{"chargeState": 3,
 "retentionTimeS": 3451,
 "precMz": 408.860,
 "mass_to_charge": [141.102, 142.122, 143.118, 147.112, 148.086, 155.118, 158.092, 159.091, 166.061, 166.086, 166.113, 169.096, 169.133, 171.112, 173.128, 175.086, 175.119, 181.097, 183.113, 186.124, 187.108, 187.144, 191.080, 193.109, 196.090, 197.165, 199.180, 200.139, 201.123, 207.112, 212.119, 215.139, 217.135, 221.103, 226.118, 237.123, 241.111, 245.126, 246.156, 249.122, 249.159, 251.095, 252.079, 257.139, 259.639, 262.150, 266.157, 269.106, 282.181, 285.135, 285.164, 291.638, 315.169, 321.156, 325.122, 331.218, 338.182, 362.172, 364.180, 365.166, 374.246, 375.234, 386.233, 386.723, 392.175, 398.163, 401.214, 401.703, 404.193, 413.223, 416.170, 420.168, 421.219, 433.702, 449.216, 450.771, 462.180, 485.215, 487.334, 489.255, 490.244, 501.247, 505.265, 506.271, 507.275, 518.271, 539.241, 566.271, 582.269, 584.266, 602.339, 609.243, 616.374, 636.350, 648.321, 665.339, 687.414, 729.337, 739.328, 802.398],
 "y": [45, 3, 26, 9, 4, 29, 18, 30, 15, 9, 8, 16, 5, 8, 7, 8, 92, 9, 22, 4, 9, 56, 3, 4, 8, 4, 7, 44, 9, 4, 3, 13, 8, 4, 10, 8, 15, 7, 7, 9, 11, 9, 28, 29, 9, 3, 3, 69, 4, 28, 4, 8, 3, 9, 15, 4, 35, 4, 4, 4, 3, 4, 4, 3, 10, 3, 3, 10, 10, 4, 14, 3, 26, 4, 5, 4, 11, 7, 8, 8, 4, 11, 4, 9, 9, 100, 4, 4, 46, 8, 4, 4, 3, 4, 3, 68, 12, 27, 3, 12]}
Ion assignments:
y1	175.119
y2	338.182
y3	485.215
y4	582.269
y4^2	291.638
y5	729.337
y6^2	433.702
y1-17	158.092
y2-17	321.156
y3-64	421.219
y4-64	518.271
y4-64^2	259.639
y5-64	665.339
y6-64	802.398
y6-64^2	401.703
a2	200.139
Candidate: NIMHFPM[+15.9949]YR (firm)
Modifications: oxidation on M7 | Formula: C55H81N15O13S2 | Share of listed intensity explained: 38% | Bond coverage: 6 of 8 | Protein match: Clusterin (CLU, Q29482) | Residues: 228-236 | Protein's organism: Equus caballus

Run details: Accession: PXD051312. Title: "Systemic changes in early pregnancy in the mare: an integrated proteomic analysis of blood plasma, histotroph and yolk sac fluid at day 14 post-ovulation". The origin of the sample is Equus caballus. Proteins were digested with trypsin. Acquired with HCD fragmentation.